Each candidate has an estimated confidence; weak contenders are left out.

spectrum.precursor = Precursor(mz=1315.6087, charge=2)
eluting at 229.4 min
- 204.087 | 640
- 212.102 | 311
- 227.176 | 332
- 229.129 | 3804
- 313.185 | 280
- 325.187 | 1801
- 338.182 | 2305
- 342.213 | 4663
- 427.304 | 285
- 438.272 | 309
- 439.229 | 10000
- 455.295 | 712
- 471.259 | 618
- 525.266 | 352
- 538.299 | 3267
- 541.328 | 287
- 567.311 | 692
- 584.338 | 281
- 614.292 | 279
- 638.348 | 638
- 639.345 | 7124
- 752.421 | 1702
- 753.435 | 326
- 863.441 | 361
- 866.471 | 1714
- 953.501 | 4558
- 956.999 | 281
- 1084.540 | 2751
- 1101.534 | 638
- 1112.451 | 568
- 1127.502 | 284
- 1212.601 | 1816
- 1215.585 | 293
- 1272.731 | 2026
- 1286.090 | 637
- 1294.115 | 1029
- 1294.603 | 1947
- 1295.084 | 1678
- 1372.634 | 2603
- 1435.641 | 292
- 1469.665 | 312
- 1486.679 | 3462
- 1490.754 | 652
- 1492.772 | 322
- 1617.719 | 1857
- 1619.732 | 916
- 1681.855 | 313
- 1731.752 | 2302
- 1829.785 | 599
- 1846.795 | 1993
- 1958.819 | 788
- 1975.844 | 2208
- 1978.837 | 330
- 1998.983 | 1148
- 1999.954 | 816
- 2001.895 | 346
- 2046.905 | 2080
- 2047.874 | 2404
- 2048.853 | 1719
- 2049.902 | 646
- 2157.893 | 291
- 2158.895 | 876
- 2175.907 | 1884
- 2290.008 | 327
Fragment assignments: y2 338.182 | y3 439.229 | y4 538.299 | y5 639.345 | y6 752.421 | y7 866.471 | y8 953.501 | y9 1084.540 | y10 1212.601 | y11 1372.634 | y12 1486.679 | y13 1617.719 | y14 1731.752 | y15 1846.795 | y16 1975.844 | y18 2175.907 | b2 229.129 | b3 342.213 | b4 455.295 | b5 584.338 | y12-NH3 1469.665 | y16-NH3 1958.819 | y18-H2O 2157.893 | y18-NH3 2158.895 | b2-NH3 212.102 | b3-NH3 325.187 | b4-NH3 438.272 | b5-NH3 567.311 | b6-NH3 638.348 | b10-NH3 1127.502 | a4 427.304 | LI internal 227.176
Suggested sequence: [Carbamyl]-GKLIEAEDNMNC[Carbamidomethyl]QMSNITVTYR
Assignment confidence: 0.95
Monoisotopic mass: 2629.1935 Da | From protein: Small nuclear ribonucleoprotein Sm D3 (SNRPD3, P62318) | Taxon: Homo sapiens | Measured neutral mass: 2629.203 Da

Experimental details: The sample was prepared from Homo sapiens. Sample details: strain: LoVo. Digested with trypsin. The experiment used HCD for fragmentation.